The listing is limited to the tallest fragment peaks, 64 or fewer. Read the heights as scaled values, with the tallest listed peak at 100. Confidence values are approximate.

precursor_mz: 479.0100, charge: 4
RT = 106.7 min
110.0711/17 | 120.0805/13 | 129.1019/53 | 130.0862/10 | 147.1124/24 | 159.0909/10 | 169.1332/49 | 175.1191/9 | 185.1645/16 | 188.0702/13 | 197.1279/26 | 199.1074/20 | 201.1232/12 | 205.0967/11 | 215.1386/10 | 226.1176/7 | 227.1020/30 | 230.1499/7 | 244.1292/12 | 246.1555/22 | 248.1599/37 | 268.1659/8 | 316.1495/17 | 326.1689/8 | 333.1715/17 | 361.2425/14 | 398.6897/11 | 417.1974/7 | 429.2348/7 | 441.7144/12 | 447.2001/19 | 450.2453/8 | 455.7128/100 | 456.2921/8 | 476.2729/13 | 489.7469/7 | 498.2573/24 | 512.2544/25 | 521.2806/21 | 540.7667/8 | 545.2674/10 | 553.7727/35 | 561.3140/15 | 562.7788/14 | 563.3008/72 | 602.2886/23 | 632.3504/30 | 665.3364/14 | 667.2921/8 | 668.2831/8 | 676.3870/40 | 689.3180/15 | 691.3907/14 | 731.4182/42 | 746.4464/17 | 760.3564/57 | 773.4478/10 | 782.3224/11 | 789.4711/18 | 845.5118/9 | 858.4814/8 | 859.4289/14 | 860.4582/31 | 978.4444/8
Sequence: KN[Deamidated]GGLGHMNITLLSDITK
Chance of being right: 98%
Alternative assignments: none close
Molecular formula: C82H141N23O27S
Monoisotopic mass: 1912.0088 Da
Precursor mass error: +1.1 ppm
Explained intensity: 53%
Protein's organism: Mus musculus
Measured neutral mass: 1912.011 Da
Assigned peaks: 147.1124 y1+ | 248.1599 y2+ | 361.2425 y3+ | 476.2729 y4+ | 563.3008 y5+ | 676.3870 y6+ | 789.4711 y7+ | 244.1292 b2+ | 665.3364 b7+ | 333.1715 b7++ | 398.6897 b8++ | 455.7128 b9++ | 512.2544 b10++ | 562.7788 b11++ | 129.1019 y1-H2O+ | 130.0862 y1-NH3+ | 230.1499 y2-H2O+ | 226.1176 b2-H2O+ | 227.1020 b2-NH3+ | 447.2001 b9-NH3++ | 553.7727 b11-H2O++ | 197.1279 internal IT-H2O | 201.1232 internal LS | 215.1386 internal IT | 316.1495 internal LSD | 417.1974 internal SDIT | 429.2348 internal LLSD | 110.0711 immonium H

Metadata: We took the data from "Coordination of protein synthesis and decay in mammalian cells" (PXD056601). Taxonomy: Mus musculus. Proteolysis: trypsin. How were the spectra acquired? On Orbitrap Exploris 480, using HCD.